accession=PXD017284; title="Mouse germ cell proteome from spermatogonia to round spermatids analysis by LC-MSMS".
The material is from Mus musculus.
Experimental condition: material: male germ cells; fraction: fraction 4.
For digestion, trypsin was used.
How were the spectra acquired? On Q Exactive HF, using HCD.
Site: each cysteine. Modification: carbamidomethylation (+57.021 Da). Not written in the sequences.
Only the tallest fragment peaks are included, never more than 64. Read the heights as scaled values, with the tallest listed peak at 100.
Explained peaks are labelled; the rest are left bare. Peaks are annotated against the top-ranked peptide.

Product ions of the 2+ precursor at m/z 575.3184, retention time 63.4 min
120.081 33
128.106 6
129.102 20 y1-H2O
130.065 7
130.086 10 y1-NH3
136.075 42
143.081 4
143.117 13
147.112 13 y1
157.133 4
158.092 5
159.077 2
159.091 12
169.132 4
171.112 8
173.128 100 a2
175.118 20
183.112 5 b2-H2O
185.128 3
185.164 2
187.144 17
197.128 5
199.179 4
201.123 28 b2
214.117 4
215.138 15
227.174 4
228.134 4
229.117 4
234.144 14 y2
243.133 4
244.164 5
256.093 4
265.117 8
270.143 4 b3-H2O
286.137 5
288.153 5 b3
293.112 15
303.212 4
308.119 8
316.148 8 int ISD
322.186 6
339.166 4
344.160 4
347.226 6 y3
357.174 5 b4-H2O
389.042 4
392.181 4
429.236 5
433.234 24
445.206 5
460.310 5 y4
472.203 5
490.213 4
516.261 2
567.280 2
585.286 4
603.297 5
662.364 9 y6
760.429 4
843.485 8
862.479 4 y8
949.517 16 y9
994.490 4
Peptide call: SISSISDLISK
Est. probability: 0.99
Modified residues: none; Elemental formula: C49H88N12O19; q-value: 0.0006; Source protein: Microcephalin (Mcph1, Q7TT79); Protein positions: 460-470; Neutral mass: 1148.622 Da; Residues the ladder does not order: S1-I2, S4-I5, S6-D7